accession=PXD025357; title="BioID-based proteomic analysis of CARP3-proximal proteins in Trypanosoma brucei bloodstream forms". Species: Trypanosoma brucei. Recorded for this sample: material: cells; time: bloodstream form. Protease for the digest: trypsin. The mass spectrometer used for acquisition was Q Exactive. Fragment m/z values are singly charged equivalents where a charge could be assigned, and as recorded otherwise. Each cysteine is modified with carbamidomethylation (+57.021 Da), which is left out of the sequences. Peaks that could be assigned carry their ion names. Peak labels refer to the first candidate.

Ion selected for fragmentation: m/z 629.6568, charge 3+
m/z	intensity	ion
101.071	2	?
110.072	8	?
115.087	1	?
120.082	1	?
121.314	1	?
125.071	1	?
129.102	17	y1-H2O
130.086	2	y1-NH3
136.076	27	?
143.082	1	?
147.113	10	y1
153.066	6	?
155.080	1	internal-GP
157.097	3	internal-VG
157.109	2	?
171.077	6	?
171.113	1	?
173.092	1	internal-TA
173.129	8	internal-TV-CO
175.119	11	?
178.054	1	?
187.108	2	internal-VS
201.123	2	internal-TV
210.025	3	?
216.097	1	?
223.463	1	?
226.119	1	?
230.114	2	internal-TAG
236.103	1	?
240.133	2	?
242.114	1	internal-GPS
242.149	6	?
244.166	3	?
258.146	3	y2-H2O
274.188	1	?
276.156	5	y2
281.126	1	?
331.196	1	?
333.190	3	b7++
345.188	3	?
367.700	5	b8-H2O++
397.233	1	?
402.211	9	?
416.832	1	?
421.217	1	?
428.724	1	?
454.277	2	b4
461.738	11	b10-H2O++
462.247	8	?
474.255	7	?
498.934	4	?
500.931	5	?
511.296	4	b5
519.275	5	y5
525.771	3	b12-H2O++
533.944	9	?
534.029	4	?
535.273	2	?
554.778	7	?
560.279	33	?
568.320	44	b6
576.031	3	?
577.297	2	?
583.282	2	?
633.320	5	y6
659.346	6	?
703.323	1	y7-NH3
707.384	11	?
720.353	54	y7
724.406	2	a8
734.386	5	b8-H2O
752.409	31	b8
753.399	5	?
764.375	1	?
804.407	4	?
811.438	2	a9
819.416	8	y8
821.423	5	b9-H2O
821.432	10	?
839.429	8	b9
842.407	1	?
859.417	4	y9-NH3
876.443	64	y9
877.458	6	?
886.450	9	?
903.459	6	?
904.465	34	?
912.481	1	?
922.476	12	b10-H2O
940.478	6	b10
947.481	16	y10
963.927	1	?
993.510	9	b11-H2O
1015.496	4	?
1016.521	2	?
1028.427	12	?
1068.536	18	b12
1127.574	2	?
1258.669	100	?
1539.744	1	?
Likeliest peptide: RPTVGGPSSTAGVSNGSVEK
Reliability: confident
PTMs: none
Chemical formula: C77H131N25O30
Monoisotopic mass: 1885.9494 Da
Mass error: -0.4 ppm
Intensity explained: 49%
Bond coverage: 14 of 19
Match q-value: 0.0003
Protein: Fatty acid elongase 1 (ELO1, Q57UP8)
Protein positions: 283-302
Taxon: Trypanosoma brucei
Order not fixed by the main ion series: R1-V4, G16-V18